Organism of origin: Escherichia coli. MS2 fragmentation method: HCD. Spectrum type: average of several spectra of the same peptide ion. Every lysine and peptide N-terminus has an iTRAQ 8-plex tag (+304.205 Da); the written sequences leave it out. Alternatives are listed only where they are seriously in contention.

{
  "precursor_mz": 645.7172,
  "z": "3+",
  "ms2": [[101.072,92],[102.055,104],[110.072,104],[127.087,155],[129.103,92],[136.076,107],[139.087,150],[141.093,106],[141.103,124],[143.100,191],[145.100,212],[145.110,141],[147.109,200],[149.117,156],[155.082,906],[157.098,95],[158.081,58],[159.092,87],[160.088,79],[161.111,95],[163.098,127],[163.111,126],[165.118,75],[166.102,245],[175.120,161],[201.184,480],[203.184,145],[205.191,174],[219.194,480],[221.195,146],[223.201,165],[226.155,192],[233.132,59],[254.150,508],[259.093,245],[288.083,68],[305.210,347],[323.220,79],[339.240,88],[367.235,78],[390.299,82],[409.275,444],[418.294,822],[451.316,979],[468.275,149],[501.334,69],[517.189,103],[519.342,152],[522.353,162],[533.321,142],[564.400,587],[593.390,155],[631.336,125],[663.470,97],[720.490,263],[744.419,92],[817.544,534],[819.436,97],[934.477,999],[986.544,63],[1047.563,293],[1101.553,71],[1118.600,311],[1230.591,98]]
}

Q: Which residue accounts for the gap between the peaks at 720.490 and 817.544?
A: It works out to 97.054, which fits proline (P) (residue mass 97.053).

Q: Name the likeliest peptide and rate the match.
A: {"ITQGDDLAPGVLK": "firm, 99%"}

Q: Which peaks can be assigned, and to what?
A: 451.316 = y1, 564.400 = y2, 663.470 = y3, 720.490 = y4, 817.544 = y5, 409.275 = y5 2+, 501.334 = y7 2+, 418.294 = b1, 519.342 = b2, 934.477 = b6, 1047.563 = b7, 1118.600 = b8, 390.299 = a1, 127.087 = internal PG-CO, 129.103 = internal GV-CO, 155.082 = internal PG, 157.098 = internal GV, 254.150 = internal PGV, 288.083 = internal GDD, 367.235 = internal PGVL, 101.072 = imm. Q, 305.210 = whole tag

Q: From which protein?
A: DNA-directed RNA polymerase subunit beta (rpoB, P0A8V2), residues 1036 to 1048.

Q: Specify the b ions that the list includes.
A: b1, b2, b6, b7 and b8.

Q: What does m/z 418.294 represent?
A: Ion b1 is the peak at m/z 418.294: the first residue (I), charge 1+.